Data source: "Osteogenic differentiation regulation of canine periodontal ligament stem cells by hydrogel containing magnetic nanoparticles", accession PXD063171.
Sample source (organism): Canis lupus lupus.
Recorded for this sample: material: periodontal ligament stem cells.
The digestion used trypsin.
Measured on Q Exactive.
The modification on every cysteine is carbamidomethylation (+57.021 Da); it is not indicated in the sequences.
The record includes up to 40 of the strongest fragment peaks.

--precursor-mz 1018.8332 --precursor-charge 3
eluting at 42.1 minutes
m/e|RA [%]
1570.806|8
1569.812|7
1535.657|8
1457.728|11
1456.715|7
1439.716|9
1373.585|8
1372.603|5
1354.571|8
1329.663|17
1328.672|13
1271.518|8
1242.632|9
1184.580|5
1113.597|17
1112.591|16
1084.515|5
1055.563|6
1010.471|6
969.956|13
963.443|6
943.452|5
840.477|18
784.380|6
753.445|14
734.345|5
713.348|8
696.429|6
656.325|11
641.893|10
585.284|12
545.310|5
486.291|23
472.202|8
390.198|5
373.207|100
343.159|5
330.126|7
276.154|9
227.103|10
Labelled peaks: 227.103 = internal PE; 276.154 = y2; 330.126 = internal AEE; 343.159 = b4; 373.207 = y3; 472.202 = b5; 486.291 = y4; 585.284 = b6; 656.325 = b7; 696.429 = y6; 713.348 = b8; 753.445 = y7; 784.380 = b9; 840.477 = y8; 1055.563 = y10; 1112.591 = y11; 1113.597 = y11 iso1; 1271.518 = b14; 1328.672 = y13; 1354.571 = b15-H2O; 1372.603 = b15; 1439.716 = y14-NH3; 1456.715 = y14; 1457.728 = y14 iso1; 1569.812 = y15; 1570.806 = y15 iso1
Assignment: AAAEELAGAEDGGETLLQSEGSQSGPILPEK
Estimated confidence: confident
Alternative assignments: n/a
Chemical formula: C128H208N34O52; Calculated monoisotopic mass: 3053.4677 Da; Intensity explained: 77%; Backbone bonds with an ion: 19 of 30; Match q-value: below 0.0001